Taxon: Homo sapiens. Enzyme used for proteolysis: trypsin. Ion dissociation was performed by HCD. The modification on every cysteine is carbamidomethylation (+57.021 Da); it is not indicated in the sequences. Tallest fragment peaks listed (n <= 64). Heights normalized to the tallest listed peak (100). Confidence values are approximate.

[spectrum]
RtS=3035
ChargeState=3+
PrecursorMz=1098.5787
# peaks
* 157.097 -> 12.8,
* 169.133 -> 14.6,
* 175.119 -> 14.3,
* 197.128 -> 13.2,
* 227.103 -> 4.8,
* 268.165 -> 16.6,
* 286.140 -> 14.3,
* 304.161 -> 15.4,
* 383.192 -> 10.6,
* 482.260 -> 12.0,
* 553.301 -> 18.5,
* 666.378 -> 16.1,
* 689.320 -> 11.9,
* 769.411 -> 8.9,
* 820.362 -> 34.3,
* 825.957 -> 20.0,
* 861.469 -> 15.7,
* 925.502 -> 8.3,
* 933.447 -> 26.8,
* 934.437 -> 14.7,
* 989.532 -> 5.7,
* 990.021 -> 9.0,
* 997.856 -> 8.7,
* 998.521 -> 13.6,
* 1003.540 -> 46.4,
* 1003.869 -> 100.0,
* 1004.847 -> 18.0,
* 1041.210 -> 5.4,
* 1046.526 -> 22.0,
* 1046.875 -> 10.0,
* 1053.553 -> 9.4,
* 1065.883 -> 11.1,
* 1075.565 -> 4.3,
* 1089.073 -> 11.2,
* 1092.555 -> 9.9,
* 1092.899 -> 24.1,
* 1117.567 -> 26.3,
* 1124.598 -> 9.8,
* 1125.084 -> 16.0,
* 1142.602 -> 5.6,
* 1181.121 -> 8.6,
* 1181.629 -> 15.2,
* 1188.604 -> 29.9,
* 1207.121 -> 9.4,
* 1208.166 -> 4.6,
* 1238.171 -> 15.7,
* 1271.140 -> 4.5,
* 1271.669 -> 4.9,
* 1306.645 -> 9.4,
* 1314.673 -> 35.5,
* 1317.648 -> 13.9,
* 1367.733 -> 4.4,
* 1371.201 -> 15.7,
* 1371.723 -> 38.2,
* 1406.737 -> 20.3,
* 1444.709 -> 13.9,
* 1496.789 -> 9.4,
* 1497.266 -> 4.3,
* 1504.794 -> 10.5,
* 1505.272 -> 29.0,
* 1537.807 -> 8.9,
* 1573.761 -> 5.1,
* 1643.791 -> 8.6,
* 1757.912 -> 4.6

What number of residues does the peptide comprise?
29 residues.

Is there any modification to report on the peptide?
None to report.

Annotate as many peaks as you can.
m/z 175.119: y1
m/z 304.161: y2
m/z 689.320: y5
m/z 820.362: y6
m/z 933.447: y7
m/z 1046.526: y8
m/z 1117.567: y9
m/z 1188.604: y10
m/z 1444.709: y12
m/z 1314.673: y22^2+
m/z 1371.201: y23^2+
m/z 1406.737: y24^2+
m/z 1504.794: y26^2+
m/z 157.097: b2
m/z 286.140: b3
m/z 383.192: b4
m/z 482.260: b5
m/z 553.301: b6
m/z 666.378: b7
m/z 1537.807: b14
m/z 769.411: b14^2+
m/z 825.957: b15^2+
m/z 861.469: b16^2+
m/z 925.502: b17^2+
m/z 989.532: b18^2+
m/z 1053.553: b19^2+
m/z 1089.073: b20^2+
m/z 1124.598: b21^2+
m/z 1092.899: precursor-NH3^3+
m/z 169.133: PV-CO internal
m/z 197.128: PV internal
m/z 227.103: EP internal
m/z 268.165: PVA internal

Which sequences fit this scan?
VGEPVALSEEERLKLAQQQAALLMQQEER, near certain, 99%

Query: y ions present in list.
y1, y2, y5, y6, y7, y8, y9, y10, y12, y22, y23, y24 and y26.

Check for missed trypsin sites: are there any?
No cut occurred after R12 and K14, so the count is 2.

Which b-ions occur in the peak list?
b2, b3, b4, b5, b6, b7, b14, b15, b16, b17, b18, b19, b20 and b21.